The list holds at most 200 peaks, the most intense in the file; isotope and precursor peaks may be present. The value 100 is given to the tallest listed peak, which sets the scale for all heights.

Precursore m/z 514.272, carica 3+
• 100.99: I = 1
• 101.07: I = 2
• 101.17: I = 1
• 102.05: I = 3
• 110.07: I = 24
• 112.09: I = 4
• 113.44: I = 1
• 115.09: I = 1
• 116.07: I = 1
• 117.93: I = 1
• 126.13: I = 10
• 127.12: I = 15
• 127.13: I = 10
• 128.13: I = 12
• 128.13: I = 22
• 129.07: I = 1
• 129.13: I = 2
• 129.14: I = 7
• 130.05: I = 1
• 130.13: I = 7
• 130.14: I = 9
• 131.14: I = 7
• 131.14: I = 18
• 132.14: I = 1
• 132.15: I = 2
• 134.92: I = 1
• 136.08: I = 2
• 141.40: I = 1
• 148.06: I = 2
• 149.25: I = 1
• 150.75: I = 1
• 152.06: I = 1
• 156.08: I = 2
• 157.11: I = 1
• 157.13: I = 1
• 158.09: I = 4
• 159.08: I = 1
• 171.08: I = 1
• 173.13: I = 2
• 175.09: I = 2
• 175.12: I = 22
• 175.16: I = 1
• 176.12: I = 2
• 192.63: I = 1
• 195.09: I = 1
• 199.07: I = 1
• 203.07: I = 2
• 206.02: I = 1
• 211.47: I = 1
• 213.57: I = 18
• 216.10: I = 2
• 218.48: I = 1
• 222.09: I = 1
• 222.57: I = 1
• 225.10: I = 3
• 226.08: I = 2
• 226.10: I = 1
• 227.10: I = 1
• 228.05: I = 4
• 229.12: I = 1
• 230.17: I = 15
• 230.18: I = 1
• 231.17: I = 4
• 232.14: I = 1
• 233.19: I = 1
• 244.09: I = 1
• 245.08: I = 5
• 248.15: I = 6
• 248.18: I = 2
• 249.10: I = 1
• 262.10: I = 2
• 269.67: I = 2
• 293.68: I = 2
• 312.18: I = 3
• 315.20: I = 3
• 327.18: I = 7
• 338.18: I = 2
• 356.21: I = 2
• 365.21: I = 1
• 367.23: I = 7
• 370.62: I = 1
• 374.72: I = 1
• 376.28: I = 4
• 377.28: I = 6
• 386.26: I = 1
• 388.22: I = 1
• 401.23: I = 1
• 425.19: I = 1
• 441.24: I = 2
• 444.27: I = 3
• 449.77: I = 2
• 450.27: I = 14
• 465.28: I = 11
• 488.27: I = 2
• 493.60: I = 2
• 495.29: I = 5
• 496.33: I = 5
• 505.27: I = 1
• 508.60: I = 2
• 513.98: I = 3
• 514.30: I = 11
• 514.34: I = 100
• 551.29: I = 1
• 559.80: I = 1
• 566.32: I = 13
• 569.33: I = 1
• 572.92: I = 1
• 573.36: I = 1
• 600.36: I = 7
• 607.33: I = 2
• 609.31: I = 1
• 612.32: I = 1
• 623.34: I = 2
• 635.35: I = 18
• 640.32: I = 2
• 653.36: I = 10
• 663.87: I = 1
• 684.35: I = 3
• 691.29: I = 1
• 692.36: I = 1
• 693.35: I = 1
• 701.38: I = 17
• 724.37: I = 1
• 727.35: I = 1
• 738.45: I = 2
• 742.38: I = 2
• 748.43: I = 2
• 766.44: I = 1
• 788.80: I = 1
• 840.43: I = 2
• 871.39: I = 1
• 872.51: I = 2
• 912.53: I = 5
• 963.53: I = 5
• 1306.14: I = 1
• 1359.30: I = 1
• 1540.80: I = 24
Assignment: (+229.16)-RAEDLSAEQHR
How sure: 99%
Theoretical neutral mass: 1539.7957 Da; Bonds covered: 7 of 10; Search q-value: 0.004; Protein match: Membrane-bound glycerophospholipid O-acyltransferase 1 (MBOAT1, Q6ZNC8); Protein's organism: Homo sapiens; Precursor neutral mass: 1539.794 Da; Stretches of unproven order: R1-E3, A7-E8
Marked peaks:
175.12  y1
312.18  y2
640.32  y5
727.35  y6
840.43  y7
293.68  b3++
701.38  b4
551.29  b8++
157.11  y1-H2O
158.09  y1-NH3
569.33  b3-NH3
684.35  b4-NH3
508.60  precursor-NH3+++
1540.80  precursor
101.07  immonium Q
102.05  immonium E
110.07  immonium H
112.09  immonium R-NH3
230.17  intact tag
126.13  reporter ion
127.12  reporter ion
127.13  reporter ion
128.13  reporter ion
128.13  reporter ion
129.13  reporter ion
129.14  reporter ion
130.13  reporter ion
130.14  reporter ion
131.14  reporter ion
131.14  reporter ion
132.14  reporter ion iso1
132.15  reporter ion iso1
176.12  y1 iso1
231.17  intact tag iso1

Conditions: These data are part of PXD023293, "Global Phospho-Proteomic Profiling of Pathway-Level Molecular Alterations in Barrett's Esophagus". Derived from Homo sapiens. Experimental condition: material: esophageal biopsy; multiplexed: Barrett's esophagus, paired adjacent normal and non-Barrett's control biopsies. Peptides were produced with trypsin as the protease. Spectra from Q Exactive HF-X. The software merged each recognised isotope cluster into one peak at charge 1.